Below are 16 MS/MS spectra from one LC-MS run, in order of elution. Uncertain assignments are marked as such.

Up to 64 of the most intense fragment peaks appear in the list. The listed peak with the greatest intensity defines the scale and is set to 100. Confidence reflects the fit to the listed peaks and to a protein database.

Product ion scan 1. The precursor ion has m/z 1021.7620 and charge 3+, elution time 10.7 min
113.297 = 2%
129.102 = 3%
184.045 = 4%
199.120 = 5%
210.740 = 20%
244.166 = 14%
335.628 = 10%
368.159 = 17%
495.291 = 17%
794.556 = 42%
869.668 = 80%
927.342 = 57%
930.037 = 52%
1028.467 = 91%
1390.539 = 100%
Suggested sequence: KQEEEQQQQQQEEGEEEEEEEGEPK picked at isotope +3
Match probability: 0.55
Interpreted peaks: 129.102 (y1-H2O+); 244.166 (y2+); 1028.467 (b8+); 1390.539 (y12+)

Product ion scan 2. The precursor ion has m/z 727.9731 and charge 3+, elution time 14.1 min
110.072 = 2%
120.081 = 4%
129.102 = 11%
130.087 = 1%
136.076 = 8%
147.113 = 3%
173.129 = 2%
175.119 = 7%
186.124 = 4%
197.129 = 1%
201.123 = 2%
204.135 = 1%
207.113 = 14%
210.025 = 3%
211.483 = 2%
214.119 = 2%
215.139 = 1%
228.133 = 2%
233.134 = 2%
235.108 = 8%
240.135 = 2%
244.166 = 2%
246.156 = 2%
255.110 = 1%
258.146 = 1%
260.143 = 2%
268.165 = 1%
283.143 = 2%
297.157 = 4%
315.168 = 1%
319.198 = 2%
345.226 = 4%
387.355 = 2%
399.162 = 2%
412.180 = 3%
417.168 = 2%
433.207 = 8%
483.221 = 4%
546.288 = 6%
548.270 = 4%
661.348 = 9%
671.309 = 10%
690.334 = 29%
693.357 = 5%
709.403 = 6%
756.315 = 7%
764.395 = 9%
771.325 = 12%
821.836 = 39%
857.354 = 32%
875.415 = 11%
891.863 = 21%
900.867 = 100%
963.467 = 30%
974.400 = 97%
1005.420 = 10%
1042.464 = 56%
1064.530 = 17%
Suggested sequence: AYFSATSAHTC[Carbamidomethyl]TGDGNAMAAR with a sodium ion in place of a proton (+21.982 Da) (unlocalised)
Match probability: 0.40
Interpreted peaks: 110.072 (imm H); 120.081 (imm F); 136.076 (imm Y); 175.119 (y1+); 207.113 (a2+); 235.108 (b2+); 246.156 (y2+); 260.143 (y5++); 690.334 (y7+); 821.836 (y16++); 857.354 (y17++); 891.863 (y18-H2O++); 900.867 (y18++); 974.400 (y19++)

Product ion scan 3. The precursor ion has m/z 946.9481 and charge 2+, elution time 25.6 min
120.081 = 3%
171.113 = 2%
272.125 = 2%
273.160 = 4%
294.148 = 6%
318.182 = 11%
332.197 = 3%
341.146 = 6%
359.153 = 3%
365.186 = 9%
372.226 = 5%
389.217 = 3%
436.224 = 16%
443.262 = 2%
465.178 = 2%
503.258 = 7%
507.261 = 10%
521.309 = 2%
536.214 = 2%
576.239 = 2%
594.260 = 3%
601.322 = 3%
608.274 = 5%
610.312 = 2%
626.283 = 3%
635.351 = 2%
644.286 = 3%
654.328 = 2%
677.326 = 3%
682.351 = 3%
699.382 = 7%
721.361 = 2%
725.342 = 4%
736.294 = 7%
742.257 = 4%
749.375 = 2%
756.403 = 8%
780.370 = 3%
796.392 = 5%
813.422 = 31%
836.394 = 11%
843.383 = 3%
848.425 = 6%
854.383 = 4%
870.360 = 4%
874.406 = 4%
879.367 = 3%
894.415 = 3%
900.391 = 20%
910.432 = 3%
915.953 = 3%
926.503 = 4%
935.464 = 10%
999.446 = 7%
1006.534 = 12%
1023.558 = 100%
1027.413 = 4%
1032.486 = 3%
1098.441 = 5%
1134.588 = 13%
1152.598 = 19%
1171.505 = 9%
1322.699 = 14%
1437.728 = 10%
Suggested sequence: VAFIAGYGDVGKGC[Trioxidation]AAAM[Oxidation]K
Match probability: 0.65
Interpreted peaks: 120.081 (imm F); 171.113 (b2+); 272.125 (internal GDV); 294.148 (y2+); 318.182 (b3+); 332.197 (internal AFI); 365.186 (y3+); 372.226 (y4-CH4SO+); 389.217 (internal FIAG); 436.224 (y4+); 443.262 (y5-CH4SO+); 507.261 (y5+); 594.260 (y6-CH4SO+); 836.394 (y9-CH4SO+); 900.391 (y9+); 935.464 (y10-CH4SO+); 1171.505 (y12+)

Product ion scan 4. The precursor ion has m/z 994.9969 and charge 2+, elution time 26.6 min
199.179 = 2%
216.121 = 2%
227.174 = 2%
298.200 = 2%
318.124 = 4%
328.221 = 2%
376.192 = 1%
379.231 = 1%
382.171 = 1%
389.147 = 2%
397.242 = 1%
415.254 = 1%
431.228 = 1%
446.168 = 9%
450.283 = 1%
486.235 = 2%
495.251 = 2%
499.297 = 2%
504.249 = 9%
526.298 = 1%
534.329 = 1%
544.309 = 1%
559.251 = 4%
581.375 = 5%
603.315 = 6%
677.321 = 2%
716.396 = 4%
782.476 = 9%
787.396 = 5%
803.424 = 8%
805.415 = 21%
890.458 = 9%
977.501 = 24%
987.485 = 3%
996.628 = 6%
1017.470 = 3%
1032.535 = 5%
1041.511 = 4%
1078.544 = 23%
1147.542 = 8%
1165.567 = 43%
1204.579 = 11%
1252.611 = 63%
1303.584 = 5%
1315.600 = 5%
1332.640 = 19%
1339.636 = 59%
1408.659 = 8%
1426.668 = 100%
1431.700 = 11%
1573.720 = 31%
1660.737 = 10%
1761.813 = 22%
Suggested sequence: LLTSFSSSSTSSSLVQNSR picked at isotope +1
Match probability: 0.99
Monoisotopic mass: 1986.9858 Da | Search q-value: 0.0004
Interpreted peaks: 199.179 (a2+); 227.174 (b2+); 328.221 (b3+); 376.192 (y3+); 397.242 (b4-H2O+); 415.254 (b4+); 486.235 (y4-H2O+); 504.249 (y4+); 544.309 (b5-H2O+); 603.315 (y5+); 716.396 (y6+); 803.424 (y7+); 805.415 (b8-H2O+); 890.458 (y8+); 977.501 (y9+); 1078.544 (y10+); 1165.567 (y11+); 1252.611 (y12+); 1339.636 (y13+); 1408.659 (y14-H2O+); 1426.668 (y14+); 1573.720 (y15+); 1761.813 (y17+)

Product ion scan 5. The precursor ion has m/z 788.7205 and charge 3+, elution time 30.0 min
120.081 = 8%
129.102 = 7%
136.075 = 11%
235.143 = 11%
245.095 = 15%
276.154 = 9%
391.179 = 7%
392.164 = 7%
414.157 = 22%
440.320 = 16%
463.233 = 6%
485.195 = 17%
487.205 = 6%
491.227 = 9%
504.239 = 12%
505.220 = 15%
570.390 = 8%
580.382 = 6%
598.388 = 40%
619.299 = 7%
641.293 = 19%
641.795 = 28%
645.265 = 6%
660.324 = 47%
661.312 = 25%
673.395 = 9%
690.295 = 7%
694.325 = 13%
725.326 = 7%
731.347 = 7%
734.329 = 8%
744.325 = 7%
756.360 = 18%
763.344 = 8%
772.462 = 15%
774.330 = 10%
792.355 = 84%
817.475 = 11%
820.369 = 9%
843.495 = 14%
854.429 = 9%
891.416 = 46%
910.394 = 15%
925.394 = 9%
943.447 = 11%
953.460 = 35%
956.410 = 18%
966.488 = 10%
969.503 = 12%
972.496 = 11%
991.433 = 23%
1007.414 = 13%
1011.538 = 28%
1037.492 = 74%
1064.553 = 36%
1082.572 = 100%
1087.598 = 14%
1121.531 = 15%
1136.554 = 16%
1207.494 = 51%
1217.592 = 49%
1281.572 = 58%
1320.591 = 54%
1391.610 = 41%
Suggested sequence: KVVISAPSNDAPM[Oxidation]FVMGVNN[Deamidated]EK
Match probability: 0.80
Could also be: KVVISAPSNDAPM[Oxidation]FVMGVN[Deamidated]NEK (0.05)
The fragments leave the site open.
Interpreted peaks (first sequence): 120.081 (imm F); 129.102 (y1-H2O+); 276.154 (y2+); 391.179 (y3+); 392.164 (internal PM[Oxidation]F); 414.157 (internal PSND); 440.320 (b4+); 485.195 (internal PSNDA); 487.205 (y4-H2O+); 491.227 (internal PM[Oxidation]FV); 505.220 (y4+); 570.390 (a6+); 580.382 (b6-H2O+); 598.388 (b6+); 641.795 (y11++); 661.312 (y6+); 774.330 (y7-H2O+); 792.355 (y7+); 891.416 (y8+); 910.394 (y17-H2O++); 1011.538 (b10+); 1064.553 (b11-H2O+); 1082.572 (b11+)

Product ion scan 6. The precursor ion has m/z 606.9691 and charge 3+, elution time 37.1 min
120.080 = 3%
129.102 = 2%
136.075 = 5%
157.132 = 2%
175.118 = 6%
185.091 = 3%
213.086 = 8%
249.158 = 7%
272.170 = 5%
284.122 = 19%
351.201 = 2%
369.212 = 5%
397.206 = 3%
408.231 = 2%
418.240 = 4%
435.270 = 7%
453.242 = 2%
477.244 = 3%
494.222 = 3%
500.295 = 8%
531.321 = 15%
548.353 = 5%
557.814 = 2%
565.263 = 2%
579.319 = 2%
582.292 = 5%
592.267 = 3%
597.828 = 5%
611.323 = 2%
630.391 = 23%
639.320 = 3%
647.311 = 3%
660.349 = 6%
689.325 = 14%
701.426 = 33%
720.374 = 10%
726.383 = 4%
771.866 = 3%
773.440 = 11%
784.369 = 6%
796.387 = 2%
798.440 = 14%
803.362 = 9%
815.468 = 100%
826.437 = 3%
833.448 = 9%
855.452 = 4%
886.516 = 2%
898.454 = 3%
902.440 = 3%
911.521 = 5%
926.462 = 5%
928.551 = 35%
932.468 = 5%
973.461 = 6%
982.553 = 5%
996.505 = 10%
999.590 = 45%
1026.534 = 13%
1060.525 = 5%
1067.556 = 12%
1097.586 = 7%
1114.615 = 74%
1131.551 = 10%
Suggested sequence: YIPVGQAWVNPDC[Carbamidomethyl]GLK picked at isotope +2
Match probability: 0.55
Could also be: YIPVGQ[Deamidated]AWVNPDC[Carbamidomethyl]GLK picked at isotope +1 (0.20)
Either deamidation, or the instrument picked a heavier isotope.
Interpreted peaks (first sequence): 129.102 (y1-H2O+); 136.075 (imm Y); 249.158 (a2+); 477.244 (y4+); 592.267 (y5+); 689.325 (y6+); 803.362 (y7+); 898.454 (b8-NH3+); 902.440 (y8+); 996.505 (b9-H2O+)

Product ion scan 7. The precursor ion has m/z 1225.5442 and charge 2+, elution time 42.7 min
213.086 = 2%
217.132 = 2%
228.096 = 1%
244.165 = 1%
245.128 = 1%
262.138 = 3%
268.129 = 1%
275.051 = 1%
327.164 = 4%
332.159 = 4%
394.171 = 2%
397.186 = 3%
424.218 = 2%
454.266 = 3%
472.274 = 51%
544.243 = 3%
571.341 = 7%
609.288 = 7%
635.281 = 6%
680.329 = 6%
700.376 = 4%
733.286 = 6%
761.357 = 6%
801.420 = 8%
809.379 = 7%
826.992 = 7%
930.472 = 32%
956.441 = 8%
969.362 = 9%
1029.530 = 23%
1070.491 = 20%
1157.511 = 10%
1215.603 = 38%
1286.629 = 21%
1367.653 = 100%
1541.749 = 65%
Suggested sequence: VMPFSTAC[Carbamidomethyl]STPLSNFEAGQNYK picked at isotope +1
Match probability: 0.90
Monoisotopic mass: 2448.1090 Da | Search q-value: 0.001
Interpreted peaks: 332.159 (internal PFS); 424.218 (y3+); 609.288 (y5+); 680.329 (y6+); 809.379 (y7+); 956.441 (y8+); 1070.491 (y9+); 1157.511 (y10+); 1367.653 (y12+)

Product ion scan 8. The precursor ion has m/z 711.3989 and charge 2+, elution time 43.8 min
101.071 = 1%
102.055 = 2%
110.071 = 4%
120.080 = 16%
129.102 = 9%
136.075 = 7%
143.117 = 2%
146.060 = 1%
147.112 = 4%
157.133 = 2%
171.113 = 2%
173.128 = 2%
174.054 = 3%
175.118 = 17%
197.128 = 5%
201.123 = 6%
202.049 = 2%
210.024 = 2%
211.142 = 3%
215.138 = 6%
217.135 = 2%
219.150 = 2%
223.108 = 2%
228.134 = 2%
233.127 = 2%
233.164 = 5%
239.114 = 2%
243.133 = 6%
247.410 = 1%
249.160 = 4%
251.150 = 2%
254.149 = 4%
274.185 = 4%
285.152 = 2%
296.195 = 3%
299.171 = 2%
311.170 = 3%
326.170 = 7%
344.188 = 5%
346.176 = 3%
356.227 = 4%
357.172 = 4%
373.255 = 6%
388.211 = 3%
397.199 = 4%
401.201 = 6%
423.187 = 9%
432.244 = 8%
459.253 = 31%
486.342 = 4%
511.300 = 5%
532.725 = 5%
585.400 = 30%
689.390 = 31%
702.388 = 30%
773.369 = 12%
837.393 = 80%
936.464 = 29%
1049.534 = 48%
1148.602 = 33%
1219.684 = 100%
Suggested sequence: GTIEIVSDVIVVR, carrying a sodium ion in place of a proton (+21.982 Da) at an undetermined site
Match probability: 0.90
Interpreted peaks: 175.118 (y1+); 197.128 (internal TI-H2O); 215.138 (internal TI); 254.149 (b3-H2O+); 274.185 (y2+); 356.227 (y3-NH3+); 373.255 (y3+); 401.201 (internal VSDV); 423.187 (b4+); 486.342 (y4+); 585.400 (y5+); 702.388 (prec-H2O++); 837.393 (b8+); 936.464 (b9+); 1049.534 (b10+); 1148.602 (b11+)

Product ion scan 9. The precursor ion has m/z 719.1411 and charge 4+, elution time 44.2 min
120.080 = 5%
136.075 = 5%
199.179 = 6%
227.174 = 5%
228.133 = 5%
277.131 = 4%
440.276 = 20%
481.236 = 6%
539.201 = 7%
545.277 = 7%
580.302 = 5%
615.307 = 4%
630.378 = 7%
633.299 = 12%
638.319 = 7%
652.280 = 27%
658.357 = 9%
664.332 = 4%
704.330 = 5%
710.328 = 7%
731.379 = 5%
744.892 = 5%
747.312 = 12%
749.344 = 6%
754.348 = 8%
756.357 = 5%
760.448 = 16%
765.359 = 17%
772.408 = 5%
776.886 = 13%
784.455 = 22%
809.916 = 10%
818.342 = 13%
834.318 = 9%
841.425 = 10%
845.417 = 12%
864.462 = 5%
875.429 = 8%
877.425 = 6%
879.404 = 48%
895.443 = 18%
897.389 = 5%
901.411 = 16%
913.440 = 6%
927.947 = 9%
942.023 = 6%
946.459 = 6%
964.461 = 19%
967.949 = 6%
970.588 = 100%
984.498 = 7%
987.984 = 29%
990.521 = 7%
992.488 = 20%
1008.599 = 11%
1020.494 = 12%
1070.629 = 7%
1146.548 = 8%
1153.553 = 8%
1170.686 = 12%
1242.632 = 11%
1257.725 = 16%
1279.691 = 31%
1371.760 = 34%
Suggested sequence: HC[Carbamidomethyl]P[Oxidation]GAILNIISNPVNSTVPIAAETLKK
Match probability: 0.40
Interpreted peaks: 539.201 (b5+); 652.280 (b6+); 760.448 (y7+); 765.359 (b7+); 784.455 (y15++); 879.404 (b8+); 970.588 (y9+); 992.488 (b9+); 1170.686 (y11+); 1257.725 (y12+); 1371.760 (y13+)

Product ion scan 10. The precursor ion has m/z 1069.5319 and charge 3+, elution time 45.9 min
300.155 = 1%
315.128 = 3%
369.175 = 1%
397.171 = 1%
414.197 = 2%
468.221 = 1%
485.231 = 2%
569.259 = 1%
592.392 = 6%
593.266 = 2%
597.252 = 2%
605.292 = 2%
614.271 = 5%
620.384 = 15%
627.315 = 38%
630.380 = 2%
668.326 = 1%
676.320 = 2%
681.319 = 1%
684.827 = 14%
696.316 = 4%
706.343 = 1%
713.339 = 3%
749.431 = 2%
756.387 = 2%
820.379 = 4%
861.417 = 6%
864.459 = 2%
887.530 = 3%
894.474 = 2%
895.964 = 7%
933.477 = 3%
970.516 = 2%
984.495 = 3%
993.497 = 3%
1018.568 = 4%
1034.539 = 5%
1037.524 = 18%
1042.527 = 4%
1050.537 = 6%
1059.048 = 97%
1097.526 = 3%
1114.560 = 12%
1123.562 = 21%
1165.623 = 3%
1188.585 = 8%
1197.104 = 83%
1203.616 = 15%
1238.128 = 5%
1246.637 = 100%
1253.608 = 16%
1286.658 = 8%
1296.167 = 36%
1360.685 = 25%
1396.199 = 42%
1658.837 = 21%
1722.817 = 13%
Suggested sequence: RVPPAVPGIMFLSGGQSEM[Oxidation]EATLNLNSMNK picked at isotope +2
Match probability: 0.70
Could also be: RVPPAVPGIM[Oxidation]FLSGGQSEMEATLNLNSMNK picked at isotope +2 (0.15)
The fragments leave the site open.
Interpreted peaks (first sequence): 592.392 (a6+); 593.266 (y5+); 620.384 (b6+); 706.343 (y6+); 820.379 (y7+); 887.530 (b9+); 933.477 (y8+); 1018.568 (b10+); 1034.539 (y9+); 1050.537 (b20++)

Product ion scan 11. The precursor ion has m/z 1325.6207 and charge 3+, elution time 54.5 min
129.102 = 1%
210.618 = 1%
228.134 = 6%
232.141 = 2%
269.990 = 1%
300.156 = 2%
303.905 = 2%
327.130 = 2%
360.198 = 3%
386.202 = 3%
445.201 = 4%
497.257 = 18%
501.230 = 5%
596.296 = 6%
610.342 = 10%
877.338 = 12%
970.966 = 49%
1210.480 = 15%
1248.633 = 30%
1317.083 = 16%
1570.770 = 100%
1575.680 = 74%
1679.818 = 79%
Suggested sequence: GVAIDGTPLPFEAGEMDFGEPGTN[Deamidated]GQHSFYQLIHQGR picked at isotope +1
Match probability: 0.90
Monoisotopic mass: 3972.8377 Da
Interpreted peaks: 129.102 (a2+); 228.134 (b3+); 232.141 (y2+); 300.156 (internal AID); 360.198 (y3+); 497.257 (y4+); 596.296 (b7-H2O+); 610.342 (y5+); 970.966 (y17++); 1248.633 (y10+); 1570.770 (y13+); 1575.680 (y28++)

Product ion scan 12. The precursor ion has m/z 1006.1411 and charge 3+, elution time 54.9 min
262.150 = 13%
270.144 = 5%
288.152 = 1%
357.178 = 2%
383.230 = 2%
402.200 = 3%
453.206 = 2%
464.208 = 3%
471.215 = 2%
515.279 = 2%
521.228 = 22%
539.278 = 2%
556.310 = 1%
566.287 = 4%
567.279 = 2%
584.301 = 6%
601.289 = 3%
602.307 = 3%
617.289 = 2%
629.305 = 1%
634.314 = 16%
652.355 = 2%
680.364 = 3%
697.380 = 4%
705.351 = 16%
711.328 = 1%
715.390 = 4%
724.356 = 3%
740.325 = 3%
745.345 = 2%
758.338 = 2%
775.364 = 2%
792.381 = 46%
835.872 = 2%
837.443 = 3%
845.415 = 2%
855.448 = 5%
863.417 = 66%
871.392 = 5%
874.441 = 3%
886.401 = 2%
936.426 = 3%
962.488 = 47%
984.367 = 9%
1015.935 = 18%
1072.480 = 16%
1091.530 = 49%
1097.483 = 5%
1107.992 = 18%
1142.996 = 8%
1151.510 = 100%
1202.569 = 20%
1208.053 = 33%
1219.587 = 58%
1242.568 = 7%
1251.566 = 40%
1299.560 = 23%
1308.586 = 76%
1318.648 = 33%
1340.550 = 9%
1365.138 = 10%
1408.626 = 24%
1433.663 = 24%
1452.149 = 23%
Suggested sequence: ISSINSISALC[Carbamidomethyl]EASGADVQEVASAIGSDSR plus a sodium ion in place of a proton (+21.982 Da), site not determined
Match probability: 0.90
Interpreted peaks: 262.150 (y2+); 270.144 (b3-H2O+); 288.152 (b3+); 357.178 (internal VQE); 383.230 (b4-H2O+); 464.208 (y4+); 515.279 (b5+); 521.228 (y5+); 584.301 (b6-H2O+); 601.289 (y12-H2O++); 602.307 (b6+); 617.289 (y6-NH3+); 634.314 (y6+); 697.380 (b7-H2O+); 705.351 (y7+); 715.390 (b7+); 775.364 (y8-NH3+); 792.381 (y8+); 835.872 (y17++); 845.415 (y9-H2O+); 855.448 (b9-H2O+); 863.417 (y9+); 871.392 (y18++); 962.488 (y10+); 1015.935 (y20++); 1072.480 (y21++); 1091.530 (y11+); 1107.992 (y22++); 1142.996 (y23-NH3++); 1151.510 (y23++); 1202.569 (y12-NH3+); 1208.053 (y24++); 1219.587 (y12+); 1242.568 (y25-H2O++); 1251.566 (y25++); 1308.586 (y26++); 1318.648 (y13+); 1365.138 (y27++); 1408.626 (y28++); 1452.149 (y29++)

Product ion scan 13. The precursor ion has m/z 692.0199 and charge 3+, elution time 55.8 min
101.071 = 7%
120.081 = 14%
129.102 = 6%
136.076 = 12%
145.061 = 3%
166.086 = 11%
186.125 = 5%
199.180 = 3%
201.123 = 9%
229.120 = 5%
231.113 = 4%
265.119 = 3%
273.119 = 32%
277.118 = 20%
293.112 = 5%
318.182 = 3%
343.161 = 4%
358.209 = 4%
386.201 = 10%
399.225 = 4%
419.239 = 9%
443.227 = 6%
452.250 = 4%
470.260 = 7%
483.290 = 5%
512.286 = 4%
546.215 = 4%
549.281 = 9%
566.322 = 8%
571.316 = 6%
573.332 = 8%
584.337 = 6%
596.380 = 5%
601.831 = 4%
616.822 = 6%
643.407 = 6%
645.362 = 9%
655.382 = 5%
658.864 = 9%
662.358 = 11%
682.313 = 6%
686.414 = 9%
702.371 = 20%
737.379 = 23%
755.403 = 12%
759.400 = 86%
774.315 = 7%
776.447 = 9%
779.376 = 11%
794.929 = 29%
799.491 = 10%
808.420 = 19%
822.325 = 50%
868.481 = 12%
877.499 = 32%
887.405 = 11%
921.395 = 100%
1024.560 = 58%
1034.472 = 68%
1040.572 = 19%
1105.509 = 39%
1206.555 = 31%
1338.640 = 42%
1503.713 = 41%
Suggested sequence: SGQIGKPSITALVENVYEF and a sodium ion in place of a proton (+21.982 Da), position not fixed by the fragments
Match probability: 0.90
Interpreted peaks: 101.071 (imm Q); 120.081 (imm F); 136.076 (imm Y); 145.061 (b2+); 166.086 (y1+); 201.123 (internal SI); 265.119 (internal YE-CO); 273.119 (b3+); 277.118 (y2-H2O+); 293.112 (internal YE); 358.209 (a4+); 386.201 (b4+); 399.225 (internal PSIT); 443.227 (b5+); 470.260 (internal PSITA); 512.286 (b11-NH3++); 571.316 (b6+); 702.371 (b14++); 755.403 (b8+); 759.400 (b15++); 822.325 (y6+); 868.481 (b9+); 921.395 (y7+); 1034.472 (y8+); 1040.572 (b11+); 1105.509 (y9+); 1206.555 (y10+); 1503.713 (y13+)

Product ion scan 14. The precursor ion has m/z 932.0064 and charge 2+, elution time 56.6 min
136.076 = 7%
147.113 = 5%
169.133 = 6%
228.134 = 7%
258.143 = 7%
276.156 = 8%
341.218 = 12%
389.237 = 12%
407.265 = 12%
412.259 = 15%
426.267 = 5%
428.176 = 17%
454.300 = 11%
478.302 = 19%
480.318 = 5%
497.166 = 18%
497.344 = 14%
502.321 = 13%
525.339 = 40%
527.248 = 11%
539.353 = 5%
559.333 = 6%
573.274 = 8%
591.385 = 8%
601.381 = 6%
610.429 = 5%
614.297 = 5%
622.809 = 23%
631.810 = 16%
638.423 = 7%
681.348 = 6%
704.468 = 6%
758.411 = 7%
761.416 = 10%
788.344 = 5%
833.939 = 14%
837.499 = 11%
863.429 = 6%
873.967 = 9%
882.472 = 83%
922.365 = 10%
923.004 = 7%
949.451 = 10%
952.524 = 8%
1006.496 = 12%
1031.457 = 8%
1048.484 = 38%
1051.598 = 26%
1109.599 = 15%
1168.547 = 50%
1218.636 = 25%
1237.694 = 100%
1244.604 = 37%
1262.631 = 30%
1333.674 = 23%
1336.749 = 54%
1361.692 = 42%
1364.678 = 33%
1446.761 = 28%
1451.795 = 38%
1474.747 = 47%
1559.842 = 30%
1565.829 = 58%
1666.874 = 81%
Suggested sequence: VPTNDVSVVDLTVLLEK and a sodium ion in place of a proton (+21.982 Da), position not fixed by the fragments
Match probability: 0.90
Interpreted peaks: 147.113 (y1+); 169.133 (a2+); 258.143 (y2-H2O+); 276.156 (y2+); 389.237 (y3+); 428.176 (internal PTND); 502.321 (y4+); 527.248 (b5+); 601.381 (y5+); 833.939 (y15++); 873.967 (y16-NH3++); 882.472 (y16++); 923.004 (prec-H2O++); 952.524 (y8+); 1031.457 (b10-NH3+); 1048.484 (b10+); 1051.598 (y9+); 1237.694 (y11+); 1244.604 (b12-H2O+); 1262.631 (b12+); 1336.749 (y12+); 1361.692 (b13+); 1451.795 (y13+); 1474.747 (b14+); 1565.829 (y14+); 1666.874 (y15+)

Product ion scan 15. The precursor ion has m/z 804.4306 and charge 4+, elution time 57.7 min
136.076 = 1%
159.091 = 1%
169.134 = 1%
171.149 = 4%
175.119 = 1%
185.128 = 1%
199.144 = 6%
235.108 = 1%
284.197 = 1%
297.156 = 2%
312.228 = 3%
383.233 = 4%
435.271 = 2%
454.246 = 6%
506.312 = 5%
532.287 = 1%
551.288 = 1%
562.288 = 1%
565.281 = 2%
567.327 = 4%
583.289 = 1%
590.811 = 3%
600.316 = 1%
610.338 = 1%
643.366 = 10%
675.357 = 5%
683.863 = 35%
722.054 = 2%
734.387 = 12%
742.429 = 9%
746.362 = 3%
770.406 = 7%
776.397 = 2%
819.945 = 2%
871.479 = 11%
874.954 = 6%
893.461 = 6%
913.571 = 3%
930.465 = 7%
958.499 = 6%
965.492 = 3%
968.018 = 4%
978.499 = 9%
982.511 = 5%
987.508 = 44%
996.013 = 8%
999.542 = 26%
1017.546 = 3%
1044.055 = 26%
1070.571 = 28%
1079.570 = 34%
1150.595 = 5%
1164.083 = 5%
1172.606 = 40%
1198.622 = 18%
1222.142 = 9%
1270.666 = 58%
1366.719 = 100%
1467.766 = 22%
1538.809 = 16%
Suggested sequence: no confident match

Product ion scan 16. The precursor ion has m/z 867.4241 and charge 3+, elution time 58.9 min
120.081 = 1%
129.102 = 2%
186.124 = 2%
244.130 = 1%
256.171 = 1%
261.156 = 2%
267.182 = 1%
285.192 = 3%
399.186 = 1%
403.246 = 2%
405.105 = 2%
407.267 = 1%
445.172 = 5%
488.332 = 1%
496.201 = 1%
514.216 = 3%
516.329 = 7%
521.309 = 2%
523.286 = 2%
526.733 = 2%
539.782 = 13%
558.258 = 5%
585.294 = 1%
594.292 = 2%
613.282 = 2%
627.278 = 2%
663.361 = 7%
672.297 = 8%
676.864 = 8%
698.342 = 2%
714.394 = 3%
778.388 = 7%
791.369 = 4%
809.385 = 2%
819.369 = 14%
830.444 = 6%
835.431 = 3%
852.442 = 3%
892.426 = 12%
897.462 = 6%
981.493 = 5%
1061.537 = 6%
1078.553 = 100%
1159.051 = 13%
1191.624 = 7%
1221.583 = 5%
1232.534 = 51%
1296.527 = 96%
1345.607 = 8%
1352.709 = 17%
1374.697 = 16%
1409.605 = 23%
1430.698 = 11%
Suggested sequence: RVFIM[Oxidation]DNC[Carbamidomethyl]EDIIPEW[Dioxidation]LNFIK
Match probability: 0.85
Monoisotopic mass: 2599.2451 Da | Error: +2.1 ppm | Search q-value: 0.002
Interpreted peaks: 120.081 (b2-NH3++); 129.102 (y1-H2O+); 256.171 (b2+); 261.156 (y4++); 403.246 (b3+); 405.105 (internal C[Carbamidomethyl]ED); 407.267 (y3+); 445.172 (internal PEW[Dioxidation]); 488.332 (a4+); 516.329 (b4+); 521.309 (y4+); 526.733 (b8++); 539.782 (y8++); 663.361 (b5+); 672.297 (internal PEW[Dioxidation]LN); 714.394 (b6-CH4SO+); 778.388 (b6+); 835.431 (y6-NH3+); 852.442 (y6+); 892.426 (b7+); 981.493 (y7+); 1061.537 (y8-NH3+); 1078.553 (y8+); 1191.624 (y9+); 1232.534 (b10-CH4SO+); 1296.527 (b10+); 1345.607 (b11-CH4SO+); 1409.605 (b11+)

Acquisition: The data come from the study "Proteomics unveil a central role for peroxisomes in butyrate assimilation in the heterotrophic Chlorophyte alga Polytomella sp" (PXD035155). Sample organism: Polytomella sp. SAG 198.80. Sample details: strain: SAG 198.80; material: cells; medium: HAP medium with acetate (1 gC/L); time: exponential growth phase. Digestion was done with trypsin. Spectrometer: Q Exactive HF.